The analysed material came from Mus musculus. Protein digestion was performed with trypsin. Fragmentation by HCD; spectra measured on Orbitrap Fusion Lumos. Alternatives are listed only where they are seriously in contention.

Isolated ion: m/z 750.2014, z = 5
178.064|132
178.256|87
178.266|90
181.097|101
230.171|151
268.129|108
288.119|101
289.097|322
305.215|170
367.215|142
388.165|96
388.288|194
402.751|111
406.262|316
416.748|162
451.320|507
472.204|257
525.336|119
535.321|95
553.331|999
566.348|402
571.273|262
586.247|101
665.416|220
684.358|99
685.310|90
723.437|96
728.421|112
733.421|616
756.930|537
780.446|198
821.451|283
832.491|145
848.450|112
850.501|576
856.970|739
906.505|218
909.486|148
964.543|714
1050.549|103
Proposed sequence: (+304.21)-TFPTVNPSTGEVIC(+57.02)QVAEGNK(+304.21)EDVDK(+304.21)
Confidence in the match: 99%
Precursor mass error: +1.4 ppm | Matched intensity: 83% | Backbone bonds with an ion: 15 of 25 | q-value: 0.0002
Fragment annotation: {"internal TGE": 288.12, "internal C(+57.02)Q": 289.10, "intact tag": 305.22, "internal C(+57.02)QV": 388.17, "b1": 406.26, "y1": 451.32, "internal PSTGE": 472.20, "a2": 525.34, "b2-H2O": 535.32, "b2": 553.33, "y2": 566.35, "internal PSTGEV": 571.27, "y3": 665.42, "y7^2+": 728.42, "b4-H2O": 733.42, "y8^2+": 756.93, "y4": 780.45, "y9^2+": 821.45, "b5-H2O": 832.49, "y10-NH3^2+": 848.45, "b5": 850.50, "y10^2+": 856.97, "y11^2+": 906.51, "y5": 909.49, "b6": 964.54, "y13^2+": 1050.55}